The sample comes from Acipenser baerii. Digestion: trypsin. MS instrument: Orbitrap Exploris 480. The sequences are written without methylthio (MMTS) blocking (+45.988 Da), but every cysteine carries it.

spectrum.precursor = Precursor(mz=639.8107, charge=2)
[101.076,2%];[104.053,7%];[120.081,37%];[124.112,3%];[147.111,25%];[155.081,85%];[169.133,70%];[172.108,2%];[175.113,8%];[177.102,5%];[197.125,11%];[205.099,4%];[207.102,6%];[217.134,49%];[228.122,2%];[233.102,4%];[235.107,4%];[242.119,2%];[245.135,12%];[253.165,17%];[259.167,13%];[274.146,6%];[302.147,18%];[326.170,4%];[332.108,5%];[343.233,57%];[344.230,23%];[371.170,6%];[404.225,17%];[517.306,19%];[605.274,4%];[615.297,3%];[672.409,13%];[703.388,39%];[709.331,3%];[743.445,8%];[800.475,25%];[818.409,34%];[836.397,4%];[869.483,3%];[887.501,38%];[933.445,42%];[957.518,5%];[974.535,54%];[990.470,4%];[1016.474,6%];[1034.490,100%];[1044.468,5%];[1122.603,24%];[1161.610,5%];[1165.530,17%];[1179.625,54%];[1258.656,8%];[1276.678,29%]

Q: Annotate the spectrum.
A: y8 1034.490; a2 217.134; y7 933.445; y5 703.388; y6 818.409; y4 517.306; y9 1165.530; y3 404.225; b2 245.135; M immonium 104.053; y8-H2O 1016.474; int(TDD) 332.108

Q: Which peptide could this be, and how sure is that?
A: LMTDDWLTQR
Estimated probability: 0.99
Other possibilities: n/a

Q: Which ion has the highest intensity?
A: The ion y8 accounts for m/z 1034.490: the last 8 residues (TDDWLTQR), charge 1+.

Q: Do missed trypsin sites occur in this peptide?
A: Zero missed sites.

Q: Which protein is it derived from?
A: Zona pellucida sperm-binding protein 3 (EOD39_21520, A0A444USF6, Acipenser ruthenus), residues 209 to 218 (other genes whose proteins hold it: 4).